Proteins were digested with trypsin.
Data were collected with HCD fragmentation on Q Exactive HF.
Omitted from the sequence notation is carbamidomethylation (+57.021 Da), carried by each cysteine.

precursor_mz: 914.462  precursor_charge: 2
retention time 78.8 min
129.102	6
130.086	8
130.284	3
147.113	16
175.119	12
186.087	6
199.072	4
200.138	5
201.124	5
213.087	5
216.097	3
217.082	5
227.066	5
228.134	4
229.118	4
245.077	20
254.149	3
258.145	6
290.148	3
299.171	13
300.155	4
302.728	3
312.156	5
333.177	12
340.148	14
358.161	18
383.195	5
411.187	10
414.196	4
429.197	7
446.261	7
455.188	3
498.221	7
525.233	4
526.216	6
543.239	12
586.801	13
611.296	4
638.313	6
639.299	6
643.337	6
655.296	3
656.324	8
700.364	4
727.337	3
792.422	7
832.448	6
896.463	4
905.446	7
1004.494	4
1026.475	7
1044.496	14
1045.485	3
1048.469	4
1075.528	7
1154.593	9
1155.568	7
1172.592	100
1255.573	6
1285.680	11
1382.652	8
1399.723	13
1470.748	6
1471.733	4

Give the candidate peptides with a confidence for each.
EDLANLPAGDRTEIGEK (near certain, 99%)

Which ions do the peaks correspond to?
| m/z | ion |
|---|---|
| 1172.592 | y11 |
| 245.077 | b2 |
| 358.161 | b3 |
| 147.113 | y1 |
| 340.148 | b3-H2O |
| 299.171 | internal LAN |
| 586.801 | y11(2+) |
| 1399.723 | y13 |
| 543.239 | b5 |
| 333.177 | y3 |
| 1285.680 | y12 |
| 411.187 | b4-H2O |
| 1154.593 | y11-H2O |
| 656.324 | b6 |
| 130.086 | y1-NH3 |
| 1382.652 | b13 |
| 792.422 | y15(2+) |
| 1155.568 | y11-NH3 |
| 1075.528 | y10 |
| 429.197 | b4 |
| 446.261 | y4 |
| 905.446 | parent-H2O(2+) |
| 639.299 | b6-NH3 |
| 1470.748 | y14 |
| 526.216 | b5-NH3 |
| 186.087 | internal AN |
| 638.313 | b6-H2O |
| 258.145 | y2-H2O |
| 129.102 | y1-H2O |
| 832.448 | y7 |
| 643.337 | y12(2+) |
| 217.082 | a2 |
| 201.124 | internal DL-CO |
| 227.066 | b2-H2O |
| 200.138 | internal NL-CO |
| 300.155 | internal DLA |
| 700.364 | y13(2+) |
| 414.196 | internal DLAN |
| 228.134 | internal NL |
| 229.118 | internal DL |
| 525.233 | b5-H2O |
| 1004.494 | y9 |

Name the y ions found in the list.
y1, y3, y4, y7, y9, y10, y11, y12, y13, y14 and y15.

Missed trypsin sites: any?
Number missed: 1, directly after R11.

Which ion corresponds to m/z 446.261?
At m/z 446.261 the ion is y4, which denotes the last 4 residues (IGEK), charge 1+.